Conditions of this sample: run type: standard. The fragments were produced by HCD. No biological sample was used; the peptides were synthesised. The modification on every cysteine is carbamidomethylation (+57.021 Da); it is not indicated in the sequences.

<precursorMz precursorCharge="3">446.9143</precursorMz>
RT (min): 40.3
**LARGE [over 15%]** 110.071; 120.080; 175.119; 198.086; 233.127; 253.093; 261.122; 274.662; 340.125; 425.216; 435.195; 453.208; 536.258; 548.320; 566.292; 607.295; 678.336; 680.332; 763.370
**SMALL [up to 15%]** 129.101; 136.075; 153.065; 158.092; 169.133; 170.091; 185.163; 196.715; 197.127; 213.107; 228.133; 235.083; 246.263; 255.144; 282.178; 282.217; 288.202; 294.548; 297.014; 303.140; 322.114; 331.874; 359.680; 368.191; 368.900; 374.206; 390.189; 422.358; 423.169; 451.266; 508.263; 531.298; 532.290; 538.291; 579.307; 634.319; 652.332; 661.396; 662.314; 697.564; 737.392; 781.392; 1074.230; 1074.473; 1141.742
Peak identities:
mz,ion
175.119,y1 +R
288.202,y2 +L
451.266,y3 +Y
548.320,y4 +P
274.662,y4++
661.396,y5 +L
423.169,b5
536.258,b6 +L
607.295,b7 +A
678.336,b8 +A
158.092,y1-NH3
531.298,y4-NH3
508.263,a6
228.133,int GGL
374.206,int LPY
110.071,imm H
136.075,imm Y
Candidate sequences:
#1 HGNGGLAALPYLR	99%
Elemental formula: C60H95N19O16 | Calculated monoisotopic mass: 1337.7204 Da | Precursor error: +0.5 ppm | Matched intensity: 38% | Observed mass: 1337.721 Da | Order not fixed by the main ion series: H1-G5